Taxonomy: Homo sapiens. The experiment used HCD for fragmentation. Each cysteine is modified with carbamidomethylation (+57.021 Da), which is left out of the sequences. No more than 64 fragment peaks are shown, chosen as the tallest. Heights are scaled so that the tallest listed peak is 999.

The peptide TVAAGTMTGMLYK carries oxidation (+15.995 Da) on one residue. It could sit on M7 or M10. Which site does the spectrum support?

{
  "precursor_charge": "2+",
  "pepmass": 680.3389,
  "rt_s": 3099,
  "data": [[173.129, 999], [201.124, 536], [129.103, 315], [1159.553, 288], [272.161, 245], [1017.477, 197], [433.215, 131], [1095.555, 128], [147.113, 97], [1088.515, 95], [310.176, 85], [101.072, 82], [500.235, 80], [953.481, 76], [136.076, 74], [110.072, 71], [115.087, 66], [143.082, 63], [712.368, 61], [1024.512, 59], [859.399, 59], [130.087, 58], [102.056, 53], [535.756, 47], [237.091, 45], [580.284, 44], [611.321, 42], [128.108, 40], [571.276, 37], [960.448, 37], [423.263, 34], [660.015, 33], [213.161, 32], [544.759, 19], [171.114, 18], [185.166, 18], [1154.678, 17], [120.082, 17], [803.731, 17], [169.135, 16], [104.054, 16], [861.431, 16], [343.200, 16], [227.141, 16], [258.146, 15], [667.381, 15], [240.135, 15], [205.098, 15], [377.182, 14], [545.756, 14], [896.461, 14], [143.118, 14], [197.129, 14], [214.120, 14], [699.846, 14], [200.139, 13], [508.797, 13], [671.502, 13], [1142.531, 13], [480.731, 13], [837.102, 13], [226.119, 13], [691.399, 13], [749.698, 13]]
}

The ions y5 at 611.321 and y6 at 712.368 fit M7 and not M10. The modification is placed on M7, which gives TVAAGTM(+15.99)TGMLYK.

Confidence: high, 99%
Marked peaks: y1 147.11 | y2 310.18 | y3 423.26 | y5 611.32 | y6 712.37 | y7 859.40 | y8 960.45 | y8++ 480.73 | y9 1017.48 | y10 1088.52 | y10++ 544.76 | y11 1159.55 | y11++ 580.28 | b2 201.12 | b3 272.16 | b4 343.20 | y1-H2O 129.10 | y1-NH3 130.09 | y8-CH4SO 896.46 | y9-CH4SO 953.48 | y9-H2O++ 500.24 | y10-CH4SO 1024.51 | y10-H2O++ 535.76 | y11-CH4SO 1095.56 | y11-NH3 1142.53 | y11-H2O++ 571.28 | a2 173.13 | int AA-CO 115.09 | int AA 143.08 | int VA-CO 143.12 | int VA 171.11 | Imm-M 104.05 | Imm-Y 136.08